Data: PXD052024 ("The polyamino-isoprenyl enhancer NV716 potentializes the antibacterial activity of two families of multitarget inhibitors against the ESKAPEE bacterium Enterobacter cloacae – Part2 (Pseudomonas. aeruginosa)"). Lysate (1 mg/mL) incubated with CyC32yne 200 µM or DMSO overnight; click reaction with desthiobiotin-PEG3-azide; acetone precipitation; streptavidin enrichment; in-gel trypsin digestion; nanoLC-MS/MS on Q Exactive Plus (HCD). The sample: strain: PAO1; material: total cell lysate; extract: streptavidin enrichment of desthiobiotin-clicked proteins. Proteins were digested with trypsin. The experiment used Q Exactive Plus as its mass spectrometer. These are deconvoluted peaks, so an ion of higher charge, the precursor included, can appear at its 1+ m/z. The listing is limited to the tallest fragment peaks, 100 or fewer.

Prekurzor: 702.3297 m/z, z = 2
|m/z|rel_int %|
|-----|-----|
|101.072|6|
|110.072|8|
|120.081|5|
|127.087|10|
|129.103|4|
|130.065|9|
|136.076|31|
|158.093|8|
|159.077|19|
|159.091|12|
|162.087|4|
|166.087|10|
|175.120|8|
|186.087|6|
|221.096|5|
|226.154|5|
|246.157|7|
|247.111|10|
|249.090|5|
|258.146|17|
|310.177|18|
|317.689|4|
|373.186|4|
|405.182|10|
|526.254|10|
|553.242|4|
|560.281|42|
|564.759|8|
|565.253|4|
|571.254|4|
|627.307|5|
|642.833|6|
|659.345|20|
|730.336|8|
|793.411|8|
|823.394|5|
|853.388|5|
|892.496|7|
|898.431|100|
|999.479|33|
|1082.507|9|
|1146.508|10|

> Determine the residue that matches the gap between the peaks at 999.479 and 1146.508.
The gap equals 147.029 and corresponds to methionine (M) with oxidation, which has a residue mass of 147.035.

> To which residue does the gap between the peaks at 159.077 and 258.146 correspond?
Here the gap is 99.069, a match for valine (V) with its residue mass of 99.068.

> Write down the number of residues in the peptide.
A total of 13 residues.

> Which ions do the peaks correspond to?
Imm-F 120.081
y1-18 129.103
Imm-Y 136.076
b2 159.077
internal-M[Oxidation]T-28 221.096
internal-VM[Oxidation] 247.111
internal-M[Oxidation]T 249.090
b3 258.146
y2 310.177
internal-PAGF 373.186
b4 405.182
y4 526.254
y10-18(2+) 564.759
y10-17(2+) 565.253
y6 730.336
y8 898.431
y9 999.479
y10 1146.508

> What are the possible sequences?
1) SAVM[Oxidation]TPAGFTDYK - secure, 99%

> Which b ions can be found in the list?
b2, b3 and b4.

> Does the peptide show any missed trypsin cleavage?
There are none.

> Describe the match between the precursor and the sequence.
Using the theoretical m/z of 702.3292, one obtains an error of +0.7 ppm.